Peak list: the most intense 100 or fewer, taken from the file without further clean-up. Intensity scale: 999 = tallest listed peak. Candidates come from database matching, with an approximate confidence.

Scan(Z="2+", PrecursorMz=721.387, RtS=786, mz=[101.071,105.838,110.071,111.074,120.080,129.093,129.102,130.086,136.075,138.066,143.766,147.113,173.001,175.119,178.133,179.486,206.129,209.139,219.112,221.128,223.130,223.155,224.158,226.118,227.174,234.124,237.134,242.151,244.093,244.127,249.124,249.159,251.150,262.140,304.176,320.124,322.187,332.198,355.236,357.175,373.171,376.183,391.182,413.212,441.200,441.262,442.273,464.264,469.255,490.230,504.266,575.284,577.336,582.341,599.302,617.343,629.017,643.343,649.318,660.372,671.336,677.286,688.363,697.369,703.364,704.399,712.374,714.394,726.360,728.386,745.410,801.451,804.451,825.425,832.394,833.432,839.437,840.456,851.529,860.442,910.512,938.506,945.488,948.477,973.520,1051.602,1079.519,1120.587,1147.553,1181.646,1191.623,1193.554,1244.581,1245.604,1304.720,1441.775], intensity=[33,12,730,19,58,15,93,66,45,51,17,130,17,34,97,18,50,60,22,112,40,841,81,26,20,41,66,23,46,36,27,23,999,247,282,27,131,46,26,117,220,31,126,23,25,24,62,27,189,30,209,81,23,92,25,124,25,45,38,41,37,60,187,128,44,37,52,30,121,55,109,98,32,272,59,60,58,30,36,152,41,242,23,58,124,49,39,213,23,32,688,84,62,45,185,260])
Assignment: HLAFIDQLIEDK
How sure: 0.99
Close rivals: none in contention
Modifications: none
Calculated mass: 1440.7613 Da
Backbone bonds with an ion: 11 of 11
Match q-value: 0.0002
Precursor neutral mass: 1440.759 Da
Stretches of unproven order: none
Labelled peaks: 251.15 = b2, 223.16 = a2, 110.07 = immonium H, 1191.62 = y10, 304.18 = b3-H2O, 825.43 = b7, 1441.78 = precursor, 262.14 = y2, 938.51 = b8, 373.17 = y3-H2O, 1120.59 = y9, 504.27 = y4, 469.26 = b4, 1304.72 = y11, 860.44 = y7, 322.19 = b3, 147.11 = y1, 697.37 = b6, 391.18 = y3, 973.52 = y8, 357.18 = internal IDQ, 745.41 = y6, 129.10 = y1-H2O, 582.34 = b5, 224.16 = a2 13C, 130.09 = y1-NH3, 120.08 = immonium F, 728.39 = y6-NH3, 1051.60 = b9, 244.09 = internal DQ, 332.20 = internal LAF, 910.51 = a8, 244.13 = y2-H2O, 101.07 = immonium Q, 376.18 = internal FID, 355.24 = internal QLI, 441.26 = a4, 242.15 = internal QL, 413.21 = b7^2+, 219.11 = internal AF, 227.17 = internal LI, 111.07 = immonium H 13C

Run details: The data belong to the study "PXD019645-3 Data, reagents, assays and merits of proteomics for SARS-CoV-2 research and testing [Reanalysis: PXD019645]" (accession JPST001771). The study provides deep proteomes of cell line models used in SARS-CoV-2 research (Calu-3, Caco-2, ACE2-transfected A549, Vero E6) and follows proteome changes upon SARS-CoV-2 infection of Vero E6 cells. It also builds spectral libraries for DIA and PRM assays of viral proteins. Recorded for this sample: material: cells. Proteins were cut into peptides with trypsin. The peptides were measured on Orbitrap Fusion Lumos.